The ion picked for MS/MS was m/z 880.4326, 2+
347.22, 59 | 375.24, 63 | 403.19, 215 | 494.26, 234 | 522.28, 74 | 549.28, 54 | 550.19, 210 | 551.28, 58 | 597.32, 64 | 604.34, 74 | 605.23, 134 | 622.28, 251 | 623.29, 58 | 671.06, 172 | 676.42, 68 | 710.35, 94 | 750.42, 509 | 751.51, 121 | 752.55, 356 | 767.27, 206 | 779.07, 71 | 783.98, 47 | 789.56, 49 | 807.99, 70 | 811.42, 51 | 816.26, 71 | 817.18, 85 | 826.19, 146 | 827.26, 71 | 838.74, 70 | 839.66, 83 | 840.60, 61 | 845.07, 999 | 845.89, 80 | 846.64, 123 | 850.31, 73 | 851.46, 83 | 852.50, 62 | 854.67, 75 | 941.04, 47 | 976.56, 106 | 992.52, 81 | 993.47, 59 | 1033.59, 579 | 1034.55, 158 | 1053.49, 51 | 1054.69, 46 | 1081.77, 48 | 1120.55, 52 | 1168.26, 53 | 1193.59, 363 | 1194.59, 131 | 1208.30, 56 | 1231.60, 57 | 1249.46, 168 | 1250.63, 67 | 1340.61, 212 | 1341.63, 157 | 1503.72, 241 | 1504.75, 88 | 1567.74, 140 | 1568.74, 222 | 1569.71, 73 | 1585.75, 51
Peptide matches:
1) QQYFC[+57.0215]GILKQFGDR, very high, 99%
Modified residues: carbamidomethylation on C5 | Calculated monoisotopic mass: 1758.8512 Da | Share of listed intensity explained: 63% | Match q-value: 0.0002 | Measured neutral mass: 1758.851 Da
Ions assigned: 347.22 -> y3, 403.19 -> b3-NH3, 494.26 -> y4, 549.28 -> b4-H2O, 550.19 -> b4-NH3, 551.28 -> b4-NH3 M+1, 597.32 -> y10²⁺, 604.34 -> y5-H2O, 605.23 -> y5-NH3, 622.28 -> y5, 623.29 -> y5 M+1, 671.06 -> y11²⁺, 710.35 -> b5-NH3, 750.42 -> y6, 751.51 -> y6 M+1, 752.55 -> y12²⁺, 767.27 -> b6-NH3, 976.56 -> y8, 992.52 -> b8-H2O, 1033.59 -> y9, 1034.55 -> y9 M+1, 1120.55 -> b9-H2O, 1193.59 -> y10, 1194.59 -> y10 M+1, 1340.61 -> y11, 1341.63 -> y11 M+1, 1503.72 -> y12, 1504.75 -> y12 M+1, 1567.74 -> b13-H2O, 1568.74 -> b13-NH3, 1569.71 -> b13-NH3 M+1, 1585.75 -> b13

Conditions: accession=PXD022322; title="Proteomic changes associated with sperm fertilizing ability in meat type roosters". The sample is from Gallus gallus. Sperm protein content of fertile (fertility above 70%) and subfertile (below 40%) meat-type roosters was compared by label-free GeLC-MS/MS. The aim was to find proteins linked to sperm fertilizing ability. Recorded for this sample: material: spermatozoa. Proteins were subjected to digestion with trypsin. The mass spectrometer used for acquisition was LTQ Orbitrap Velos. Fragment m/z values are accurate only to about 0.5.